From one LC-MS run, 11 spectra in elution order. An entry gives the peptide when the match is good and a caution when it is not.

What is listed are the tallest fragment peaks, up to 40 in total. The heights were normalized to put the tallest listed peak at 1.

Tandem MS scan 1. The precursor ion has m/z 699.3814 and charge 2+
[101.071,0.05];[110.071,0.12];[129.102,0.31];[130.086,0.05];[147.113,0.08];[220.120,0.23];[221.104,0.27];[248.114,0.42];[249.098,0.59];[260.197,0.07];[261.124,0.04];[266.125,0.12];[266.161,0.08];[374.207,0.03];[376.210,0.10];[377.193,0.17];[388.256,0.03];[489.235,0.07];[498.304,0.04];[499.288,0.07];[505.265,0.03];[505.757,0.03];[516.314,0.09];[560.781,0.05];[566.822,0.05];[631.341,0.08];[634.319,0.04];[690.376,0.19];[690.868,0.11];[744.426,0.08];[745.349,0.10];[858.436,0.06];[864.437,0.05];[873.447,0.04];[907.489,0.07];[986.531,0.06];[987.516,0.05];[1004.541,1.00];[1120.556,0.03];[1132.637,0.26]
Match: QHKPYLDQQLK, probability 0.50; or QHKPYLDQQIK, probability 0.50
Mass alone cannot separate the I and L versions.
Neutral mass: 1396.748 Da
Explained peaks, assuming the first:
[101.071,0.05] (a1);[110.071,0.12] (imm. H);[129.102,0.31] (y1-H2O);[130.086,0.05] (y1-NH3);[147.113,0.08] (y1);[220.120,0.23] (none);[221.104,0.27] (none);[248.114,0.42] (b2-H2O);[249.098,0.59] (b2-NH3);[260.197,0.07] (y2);[261.124,0.04] (internal-PY);[266.125,0.12] (b2);[266.161,0.08] (internal-HK);[374.207,0.03] (internal-PYL);[376.210,0.10] (b3-H2O);[377.193,0.17] (b3-NH3);[388.256,0.03] (y3);[489.235,0.07] (internal-PYLD);[498.304,0.04] (y4-H2O);[499.288,0.07] (y4-NH3);[505.265,0.03] (none);[505.757,0.03] (b8^2);[516.314,0.09] (y4);[560.781,0.05] (b9-H2O^2);[566.822,0.05] (y9^2);[631.341,0.08] (y5);[634.319,0.04] (none);[690.376,0.19] (precursor-H2O^2);[690.868,0.11] (precursor-NH3^2);[744.426,0.08] (y6);[745.349,0.10] (internal-PYLDQQ);[858.436,0.06] (none);[864.437,0.05] (b7-H2O);[873.447,0.04] (none);[907.489,0.07] (y7);[986.531,0.06] (y8-H2O);[987.516,0.05] (y8-NH3);[1004.541,1.00] (y8);[1120.556,0.03] (b9-H2O);[1132.637,0.26] (y9)

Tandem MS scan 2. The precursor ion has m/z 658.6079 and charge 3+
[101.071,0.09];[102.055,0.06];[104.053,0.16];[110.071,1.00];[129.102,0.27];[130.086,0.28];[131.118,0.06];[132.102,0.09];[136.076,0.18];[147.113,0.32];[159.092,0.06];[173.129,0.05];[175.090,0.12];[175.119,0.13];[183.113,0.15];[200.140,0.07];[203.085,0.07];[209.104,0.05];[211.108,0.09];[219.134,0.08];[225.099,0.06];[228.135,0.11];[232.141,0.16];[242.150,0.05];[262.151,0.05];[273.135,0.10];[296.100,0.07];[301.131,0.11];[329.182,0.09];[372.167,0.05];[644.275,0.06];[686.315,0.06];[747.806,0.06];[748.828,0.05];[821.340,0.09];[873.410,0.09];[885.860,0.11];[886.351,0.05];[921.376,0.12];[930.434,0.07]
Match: [Carbamyl]-DHLDYHGDMEHYEAAK, probability 0.35
Neutral mass: 1972.802 Da
Explained peaks:
[101.071,0.09] (none);[102.055,0.06] (imm. E);[104.053,0.16] (imm. M);[110.071,1.00] (imm. H);[129.102,0.27] (y1-H2O);[130.086,0.28] (y1-NH3);[131.118,0.06] (none);[132.102,0.09] (none);[136.076,0.18] (imm. Y);[147.113,0.32] (y1);[159.092,0.06] (none);[173.129,0.05] (none);[175.090,0.12] (none);[175.119,0.13] (none);[183.113,0.15] (none);[200.140,0.07] (y2-H2O);[203.085,0.07] (none);[209.104,0.05] (none);[211.108,0.09] (none);[219.134,0.08] (none);[225.099,0.06] (none);[228.135,0.11] (none);[232.141,0.16] (none);[242.150,0.05] (none);[262.151,0.05] (none);[273.135,0.10] (internal-YH-CO);[296.100,0.07] (b2);[301.131,0.11] (internal-YH);[329.182,0.09] (none);[372.167,0.05] (none);[644.275,0.06] (y11^2);[686.315,0.06] (none);[747.806,0.06] (none);[748.828,0.05] (none);[821.340,0.09] (none);[873.410,0.09] (none);[885.860,0.11] (none);[886.351,0.05] (none);[921.376,0.12] (none);[930.434,0.07] (none)

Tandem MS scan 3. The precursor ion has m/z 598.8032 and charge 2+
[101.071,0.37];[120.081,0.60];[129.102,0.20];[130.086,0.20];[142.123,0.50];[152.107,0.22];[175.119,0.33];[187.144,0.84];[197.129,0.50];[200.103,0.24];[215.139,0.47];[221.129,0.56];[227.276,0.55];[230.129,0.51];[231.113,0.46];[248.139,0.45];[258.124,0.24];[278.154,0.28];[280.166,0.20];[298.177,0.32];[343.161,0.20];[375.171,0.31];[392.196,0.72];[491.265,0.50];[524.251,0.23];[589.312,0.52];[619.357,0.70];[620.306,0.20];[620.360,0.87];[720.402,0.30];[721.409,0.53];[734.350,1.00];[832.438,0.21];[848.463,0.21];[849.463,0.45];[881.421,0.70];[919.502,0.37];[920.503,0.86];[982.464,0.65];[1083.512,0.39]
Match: LTTFNEVNMK, probability 0.99
Modified residues: none; Neutral mass: 1195.592 Da
Explained peaks:
[101.071,0.37] (none);[120.081,0.60] (imm. F);[129.102,0.20] (y1-H2O);[130.086,0.20] (y1-NH3);[142.123,0.50] (none);[152.107,0.22] (none);[175.119,0.33] (none);[187.144,0.84] (a2);[197.129,0.50] (b2-H2O);[200.103,0.24] (none);[215.139,0.47] (b2);[221.129,0.56] (none);[227.276,0.55] (none);[230.129,0.51] (none);[231.113,0.46] (none);[248.139,0.45] (none);[258.124,0.24] (none);[278.154,0.28] (y2);[280.166,0.20] (none);[298.177,0.32] (b3-H2O);[343.161,0.20] (internal-NEV);[375.171,0.31] (y3-NH3);[392.196,0.72] (y3);[491.265,0.50] (y4);[524.251,0.23] (none);[589.312,0.52] (none);[619.357,0.70] (none);[620.306,0.20] (y5);[620.360,0.87] (none);[720.402,0.30] (none);[721.409,0.53] (none);[734.350,1.00] (y6);[832.438,0.21] (none);[848.463,0.21] (none);[849.463,0.45] (none);[881.421,0.70] (y7);[919.502,0.37] (none);[920.503,0.86] (none);[982.464,0.65] (y8);[1083.512,0.39] (y9)

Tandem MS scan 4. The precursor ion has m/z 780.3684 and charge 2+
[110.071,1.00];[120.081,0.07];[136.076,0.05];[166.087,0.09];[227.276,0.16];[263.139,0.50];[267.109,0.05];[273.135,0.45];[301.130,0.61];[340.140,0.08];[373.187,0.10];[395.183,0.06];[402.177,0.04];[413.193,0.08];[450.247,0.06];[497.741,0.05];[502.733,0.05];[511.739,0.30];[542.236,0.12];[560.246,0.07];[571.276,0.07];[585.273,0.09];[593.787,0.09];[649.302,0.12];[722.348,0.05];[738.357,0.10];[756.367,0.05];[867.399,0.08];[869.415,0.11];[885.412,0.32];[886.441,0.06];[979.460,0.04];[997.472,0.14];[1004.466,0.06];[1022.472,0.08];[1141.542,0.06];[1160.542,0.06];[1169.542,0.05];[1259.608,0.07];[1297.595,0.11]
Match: HYTGTPVEHFQPF, probability 0.99
Modified residues: none; Neutral mass: 1558.722 Da
Explained peaks:
[110.071,1.00] (imm. H);[120.081,0.07] (imm. F);[136.076,0.05] (imm. Y);[166.087,0.09] (y1);[227.276,0.16] (none);[263.139,0.50] (y2);[267.109,0.05] (internal-EH);[273.135,0.45] (a2);[301.130,0.61] (b2);[340.140,0.08] (none);[373.187,0.10] (y3-H2O);[395.183,0.06] (none);[402.177,0.04] (b3);[413.193,0.08] (internal-HFQ);[450.247,0.06] (none);[497.741,0.05] (none);[502.733,0.05] (b9-H2O^2);[511.739,0.30] (b9^2);[542.236,0.12] (b5-H2O);[560.246,0.07] (b5);[571.276,0.07] (y10-NH3^2);[585.273,0.09] (b10^2);[593.787,0.09] (none);[649.302,0.12] (b11^2);[722.348,0.05] (none);[738.357,0.10] (b7-H2O);[756.367,0.05] (b7);[867.399,0.08] (b8-H2O);[869.415,0.11] (none);[885.412,0.32] (b8);[886.441,0.06] (none);[979.460,0.04] (none);[997.472,0.14] (none);[1004.466,0.06] (b9-H2O);[1022.472,0.08] (b9);[1141.542,0.06] (y10-NH3);[1160.542,0.06] (none);[1169.542,0.05] (b10);[1259.608,0.07] (y11);[1297.595,0.11] (b11)

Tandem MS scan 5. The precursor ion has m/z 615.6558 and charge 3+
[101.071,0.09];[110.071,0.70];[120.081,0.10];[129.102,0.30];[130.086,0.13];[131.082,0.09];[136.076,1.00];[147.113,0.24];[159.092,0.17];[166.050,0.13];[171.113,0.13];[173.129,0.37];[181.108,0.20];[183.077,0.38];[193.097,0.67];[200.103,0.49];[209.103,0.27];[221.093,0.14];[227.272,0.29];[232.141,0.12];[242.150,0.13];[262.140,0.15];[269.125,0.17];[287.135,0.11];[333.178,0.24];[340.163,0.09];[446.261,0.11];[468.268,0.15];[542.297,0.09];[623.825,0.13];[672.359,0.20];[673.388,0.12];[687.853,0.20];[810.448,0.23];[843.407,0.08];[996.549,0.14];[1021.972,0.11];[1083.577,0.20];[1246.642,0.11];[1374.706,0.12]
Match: AQSALGAYSSVHNIIADK, probability 0.99
Modified residues: none; Neutral mass: 1843.946 Da
Explained peaks:
[101.071,0.09] (imm. Q);[110.071,0.70] (imm. H);[120.081,0.10] (none);[129.102,0.30] (y1-H2O);[130.086,0.13] (y1-NH3);[131.082,0.09] (none);[136.076,1.00] (imm. Y);[147.113,0.24] (y1);[159.092,0.17] (none);[166.050,0.13] (none);[171.113,0.13] (internal-LG);[173.129,0.37] (none);[181.108,0.20] (none);[183.077,0.38] (b2-NH3);[193.097,0.67] (none);[200.103,0.49] (b2);[209.103,0.27] (none);[221.093,0.14] (none);[227.272,0.29] (none);[232.141,0.12] (none);[242.150,0.13] (internal-ALG);[262.140,0.15] (y2);[269.125,0.17] (b3-H2O);[287.135,0.11] (b3);[333.178,0.24] (y3);[340.163,0.09] (b4-H2O);[446.261,0.11] (y4);[468.268,0.15] (none);[542.297,0.09] (y10^2);[623.825,0.13] (y11^2);[672.359,0.20] (none);[673.388,0.12] (y6);[687.853,0.20] (y13^2);[810.448,0.23] (y7);[843.407,0.08] (none);[996.549,0.14] (y9);[1021.972,0.11] (none);[1083.577,0.20] (y10);[1246.642,0.11] (y11);[1374.706,0.12] (y13)

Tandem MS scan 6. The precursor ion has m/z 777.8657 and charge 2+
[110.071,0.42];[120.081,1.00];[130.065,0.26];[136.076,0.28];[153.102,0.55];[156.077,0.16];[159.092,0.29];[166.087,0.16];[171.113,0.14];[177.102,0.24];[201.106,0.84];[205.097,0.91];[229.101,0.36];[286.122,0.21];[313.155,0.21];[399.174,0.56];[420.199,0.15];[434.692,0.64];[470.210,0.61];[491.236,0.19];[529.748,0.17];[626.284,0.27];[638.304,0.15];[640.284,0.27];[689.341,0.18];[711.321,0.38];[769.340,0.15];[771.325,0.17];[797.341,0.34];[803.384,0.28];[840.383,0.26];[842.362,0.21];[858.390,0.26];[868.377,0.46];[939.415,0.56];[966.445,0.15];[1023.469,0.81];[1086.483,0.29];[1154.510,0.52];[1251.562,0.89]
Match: FGVPMGYGGPHAAFF, probability 0.99
Modified residues: none; Neutral mass: 1553.717 Da
Explained peaks:
[110.071,0.42] (imm. H);[120.081,1.00] (imm. F);[130.065,0.26] (none);[136.076,0.28] (imm. Y);[153.102,0.55] (none);[156.077,0.16] (none);[159.092,0.29] (none);[166.087,0.16] (y1);[171.113,0.14] (none);[177.102,0.24] (a2);[201.106,0.84] (internal-PM-CO);[205.097,0.91] (b2);[229.101,0.36] (internal-PM);[286.122,0.21] (internal-PMG);[313.155,0.21] (y2);[399.174,0.56] (none);[420.199,0.15] (none);[434.692,0.64] (none);[470.210,0.61] (none);[491.236,0.19] (none);[529.748,0.17] (none);[626.284,0.27] (y12^2);[638.304,0.15] (none);[640.284,0.27] (none);[689.341,0.18] (y6);[711.321,0.38] (none);[769.340,0.15] (none);[771.325,0.17] (none);[797.341,0.34] (none);[803.384,0.28] (y8);[840.383,0.26] (none);[842.362,0.21] (none);[858.390,0.26] (none);[868.377,0.46] (none);[939.415,0.56] (none);[966.445,0.15] (y9);[1023.469,0.81] (y10);[1086.483,0.29] (none);[1154.510,0.52] (y11);[1251.562,0.89] (y12)

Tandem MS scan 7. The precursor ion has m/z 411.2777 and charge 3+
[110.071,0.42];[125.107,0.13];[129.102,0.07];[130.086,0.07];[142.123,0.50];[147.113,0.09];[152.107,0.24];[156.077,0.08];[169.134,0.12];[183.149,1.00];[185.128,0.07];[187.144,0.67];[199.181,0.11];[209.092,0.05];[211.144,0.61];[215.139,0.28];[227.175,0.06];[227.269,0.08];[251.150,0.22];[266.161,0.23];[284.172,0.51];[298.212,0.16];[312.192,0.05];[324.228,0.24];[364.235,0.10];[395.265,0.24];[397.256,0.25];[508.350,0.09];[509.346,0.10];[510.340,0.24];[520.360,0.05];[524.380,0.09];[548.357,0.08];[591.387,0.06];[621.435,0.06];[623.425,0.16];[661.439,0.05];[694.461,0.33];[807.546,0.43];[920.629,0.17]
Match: LTPLLAILLHK, probability 0.99
Modified residues: none; Neutral mass: 1230.811 Da
Explained peaks:
[110.071,0.42] (imm. H);[125.107,0.13] (none);[129.102,0.07] (y1-H2O);[130.086,0.07] (y1-NH3);[142.123,0.50] (none);[147.113,0.09] (y1);[152.107,0.24] (none);[156.077,0.08] (none);[169.134,0.12] (none);[183.149,1.00] (internal-PL-CO);[185.128,0.07] (internal-LA);[187.144,0.67] (a2);[199.181,0.11] (internal-LL-CO);[209.092,0.05] (none);[211.144,0.61] (internal-PL);[215.139,0.28] (b2);[227.175,0.06] (internal-LL);[227.269,0.08] (none);[251.150,0.22] (internal-LH);[266.161,0.23] (y2-H2O);[284.172,0.51] (y2);[298.212,0.16] (internal-LLA);[312.192,0.05] (b3);[324.228,0.24] (internal-PLL);[364.235,0.10] (internal-LLH);[395.265,0.24] (internal-PLLA);[397.256,0.25] (y3);[508.350,0.09] (internal-PLLAI);[509.346,0.10] (y9^2);[510.340,0.24] (y4);[520.360,0.05] (none);[524.380,0.09] (none);[548.357,0.08] (none);[591.387,0.06] (b6-H2O);[621.435,0.06] (internal-PLLAIL);[623.425,0.16] (y5);[661.439,0.05] (none);[694.461,0.33] (y6);[807.546,0.43] (y7);[920.629,0.17] (y8)

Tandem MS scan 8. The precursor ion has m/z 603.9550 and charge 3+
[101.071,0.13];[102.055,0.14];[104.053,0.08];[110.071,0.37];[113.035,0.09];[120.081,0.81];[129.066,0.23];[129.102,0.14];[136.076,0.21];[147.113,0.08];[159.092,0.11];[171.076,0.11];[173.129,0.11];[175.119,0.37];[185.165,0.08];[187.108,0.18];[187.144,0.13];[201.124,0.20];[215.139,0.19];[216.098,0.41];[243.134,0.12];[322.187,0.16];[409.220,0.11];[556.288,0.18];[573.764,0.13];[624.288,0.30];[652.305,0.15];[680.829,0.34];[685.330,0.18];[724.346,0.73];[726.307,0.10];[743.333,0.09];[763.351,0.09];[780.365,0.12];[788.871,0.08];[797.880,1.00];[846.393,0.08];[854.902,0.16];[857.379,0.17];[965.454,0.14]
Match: no reliable match
Neutral mass: 1808.843 Da

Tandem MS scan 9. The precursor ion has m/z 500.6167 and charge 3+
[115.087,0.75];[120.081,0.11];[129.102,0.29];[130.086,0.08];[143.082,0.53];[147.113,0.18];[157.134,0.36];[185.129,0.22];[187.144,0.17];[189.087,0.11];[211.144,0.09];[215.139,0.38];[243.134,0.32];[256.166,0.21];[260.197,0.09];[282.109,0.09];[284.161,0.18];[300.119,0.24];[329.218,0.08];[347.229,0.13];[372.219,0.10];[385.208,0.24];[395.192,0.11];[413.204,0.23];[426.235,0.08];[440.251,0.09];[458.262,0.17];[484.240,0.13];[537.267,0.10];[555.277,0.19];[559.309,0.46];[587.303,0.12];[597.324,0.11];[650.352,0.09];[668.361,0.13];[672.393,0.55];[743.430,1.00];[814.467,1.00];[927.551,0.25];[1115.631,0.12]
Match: AALESTLAAITE[Dehydrated]SLK, probability 0.70; or AALESTLAAITES[Dehydrated]LK, probability 0.15
These differ only in where the modification sits.
Neutral mass: 1498.828 Da
Explained peaks, assuming the first:
[115.087,0.75] (a2);[120.081,0.11] (none);[129.102,0.29] (y1-H2O);[130.086,0.08] (y1-NH3);[143.082,0.53] (b2);[147.113,0.18] (y1);[157.134,0.36] (internal-AL-CO);[185.129,0.22] (internal-AL);[187.144,0.17] (internal-TL-CO);[189.087,0.11] (internal-ST);[211.144,0.09] (none);[215.139,0.38] (internal-TL);[243.134,0.32] (internal-LE);[256.166,0.21] (b3);[260.197,0.09] (y2);[282.109,0.09] (internal-TE[Dehydrated]S-H2O);[284.161,0.18] (none);[300.119,0.24] (internal-TE[Dehydrated]S);[329.218,0.08] (y3-H2O);[347.229,0.13] (y3);[372.219,0.10] (y7^2);[385.208,0.24] (b4);[395.192,0.11] (none);[413.204,0.23] (internal-ITE[Dehydrated]S);[426.235,0.08] (none);[440.251,0.09] (y4-H2O);[458.262,0.17] (y4);[484.240,0.13] (none);[537.267,0.10] (none);[555.277,0.19] (b6-H2O);[559.309,0.46] (y5);[587.303,0.12] (none);[597.324,0.11] (none);[650.352,0.09] (none);[668.361,0.13] (b7-H2O);[672.393,0.55] (y6);[743.430,1.00] (y7);[814.467,1.00] (y8);[927.551,0.25] (y9);[1115.631,0.12] (y11)

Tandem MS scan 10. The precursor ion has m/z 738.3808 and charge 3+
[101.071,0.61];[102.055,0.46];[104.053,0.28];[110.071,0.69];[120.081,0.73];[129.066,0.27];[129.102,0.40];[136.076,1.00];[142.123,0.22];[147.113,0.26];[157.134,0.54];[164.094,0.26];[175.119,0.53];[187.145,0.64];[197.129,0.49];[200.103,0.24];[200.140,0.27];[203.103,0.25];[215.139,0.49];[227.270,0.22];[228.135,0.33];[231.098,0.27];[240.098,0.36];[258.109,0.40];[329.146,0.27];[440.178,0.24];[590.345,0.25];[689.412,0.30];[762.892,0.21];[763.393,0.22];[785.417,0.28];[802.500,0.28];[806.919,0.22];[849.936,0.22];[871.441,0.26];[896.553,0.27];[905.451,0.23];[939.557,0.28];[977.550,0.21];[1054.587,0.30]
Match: ITEQEAQEMVDHLVMK[Carbamyl]LR, probability 0.85
Modified residues: carbamylation on K16; Neutral mass: 2212.121 Da
Explained peaks:
[101.071,0.61] (imm. Q);[102.055,0.46] (imm. E);[104.053,0.28] (imm. M);[110.071,0.69] (imm. H);[120.081,0.73] (none);[129.066,0.27] (none);[129.102,0.40] (none);[136.076,1.00] (none);[142.123,0.22] (none);[147.113,0.26] (none);[157.134,0.54] (none);[164.094,0.26] (none);[175.119,0.53] (y1);[187.145,0.64] (a2);[197.129,0.49] (b2-H2O);[200.103,0.24] (none);[200.140,0.27] (none);[203.103,0.25] (none);[215.139,0.49] (b2);[227.270,0.22] (none);[228.135,0.33] (none);[231.098,0.27] (none);[240.098,0.36] (none);[258.109,0.40] (none);[329.146,0.27] (internal-QEA);[440.178,0.24] (none);[590.345,0.25] (y4);[689.412,0.30] (y5);[762.892,0.21] (y12-NH3^2);[763.393,0.22] (y12-NH3^2+i);[785.417,0.28] (none);[802.500,0.28] (y6);[806.919,0.22] (y13^2);[849.936,0.22] (none);[871.441,0.26] (y14^2);[896.553,0.27] (none);[905.451,0.23] (none);[939.557,0.28] (y7);[977.550,0.21] (none);[1054.587,0.30] (y8)

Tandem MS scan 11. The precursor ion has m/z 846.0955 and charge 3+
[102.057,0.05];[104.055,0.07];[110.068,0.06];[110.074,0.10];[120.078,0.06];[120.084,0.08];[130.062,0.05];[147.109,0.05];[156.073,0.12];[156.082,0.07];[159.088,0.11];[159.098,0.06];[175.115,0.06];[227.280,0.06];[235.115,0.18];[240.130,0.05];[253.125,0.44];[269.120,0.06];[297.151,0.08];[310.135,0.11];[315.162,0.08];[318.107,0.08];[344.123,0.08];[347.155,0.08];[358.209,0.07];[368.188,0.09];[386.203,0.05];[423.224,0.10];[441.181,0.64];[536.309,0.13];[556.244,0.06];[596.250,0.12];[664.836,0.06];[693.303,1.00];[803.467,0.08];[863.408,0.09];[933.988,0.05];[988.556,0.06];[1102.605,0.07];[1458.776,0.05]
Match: ASVGAPPDILGPLGQNWGLPPMDPH, probability 0.90
Modified residues: none; Neutral mass: 2535.265 Da
Explained peaks:
[102.057,0.05] (none);[104.055,0.07] (imm. M);[110.068,0.06] (none);[110.074,0.10] (none);[120.078,0.06] (none);[120.084,0.08] (none);[130.062,0.05] (none);[147.109,0.05] (none);[156.073,0.12] (none);[156.082,0.07] (none);[159.088,0.11] (none);[159.098,0.06] (none);[175.115,0.06] (none);[227.280,0.06] (none);[235.115,0.18] (none);[240.130,0.05] (none);[253.125,0.44] (none);[269.120,0.06] (none);[297.151,0.08] (none);[310.135,0.11] (none);[315.162,0.08] (none);[318.107,0.08] (none);[344.123,0.08] (none);[347.155,0.08] (y6^2);[358.209,0.07] (a5);[368.188,0.09] (none);[386.203,0.05] (b5);[423.224,0.10] (internal-PPDI);[441.181,0.64] (internal-PPMD);[536.309,0.13] (internal-PPDIL);[556.244,0.06] (none);[596.250,0.12] (y5);[664.836,0.06] (none);[693.303,1.00] (y6);[803.467,0.08] (none);[863.408,0.09] (y8);[933.988,0.05] (none);[988.556,0.06] (none);[1102.605,0.07] (none);[1458.776,0.05] (none)

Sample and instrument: Digestion enzyme: trypsin. Fragmentation: HCD.